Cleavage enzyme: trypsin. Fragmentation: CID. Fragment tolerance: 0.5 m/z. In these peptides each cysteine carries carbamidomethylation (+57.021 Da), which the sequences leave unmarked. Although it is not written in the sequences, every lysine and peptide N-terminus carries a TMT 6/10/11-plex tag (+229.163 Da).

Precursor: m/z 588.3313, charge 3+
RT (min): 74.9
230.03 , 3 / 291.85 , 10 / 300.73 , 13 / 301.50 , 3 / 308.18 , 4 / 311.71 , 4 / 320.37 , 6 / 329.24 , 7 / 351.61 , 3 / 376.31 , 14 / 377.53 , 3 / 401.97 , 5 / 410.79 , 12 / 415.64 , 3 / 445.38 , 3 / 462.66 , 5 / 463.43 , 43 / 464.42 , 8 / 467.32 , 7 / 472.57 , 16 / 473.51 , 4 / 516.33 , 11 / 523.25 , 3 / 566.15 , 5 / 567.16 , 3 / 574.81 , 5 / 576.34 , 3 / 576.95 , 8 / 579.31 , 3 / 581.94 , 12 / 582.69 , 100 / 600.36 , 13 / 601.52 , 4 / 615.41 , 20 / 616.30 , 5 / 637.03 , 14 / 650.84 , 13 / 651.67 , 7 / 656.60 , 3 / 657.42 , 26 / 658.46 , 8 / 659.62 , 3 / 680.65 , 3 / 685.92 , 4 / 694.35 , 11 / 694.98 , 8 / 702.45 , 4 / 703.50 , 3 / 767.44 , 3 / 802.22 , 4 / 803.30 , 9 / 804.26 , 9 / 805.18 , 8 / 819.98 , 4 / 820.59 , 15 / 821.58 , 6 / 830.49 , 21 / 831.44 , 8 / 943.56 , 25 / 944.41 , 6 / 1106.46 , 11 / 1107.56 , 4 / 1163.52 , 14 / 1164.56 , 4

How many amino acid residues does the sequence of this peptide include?
Length: 12 residues.

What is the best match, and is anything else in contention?
SQAVSQLYGHSK
Estimated confidence: 99%

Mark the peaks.
376.31 = y1 +K; 463.43 = y2 +S; 600.36 = y3 +H; 300.73 = y3++; 657.42 = y4 +G; 329.24 = y4++; 820.59 = y5 +Y; 467.32 = y6++ +L; 574.81 = y8++ +SQ; 516.33 = b3 +SQA; 615.41 = b4 +V; 702.45 = b5 +S; 830.49 = b6 +Q; 943.56 = b7 +L; 472.57 = b7++; 1163.52 = b9 +YG; 650.84 = b10++ +H; 694.35 = b11++ +S; 410.79 = y5++ or y9-H2O+++; 464.42 = y2 isotope; 601.52 = y3 isotope; 616.30 = b4 isotope; 658.46 = y4 isotope; 821.58 = y5 isotope; 831.44 = b6 isotope; 944.41 = b7 isotope; 1164.56 = b9 isotope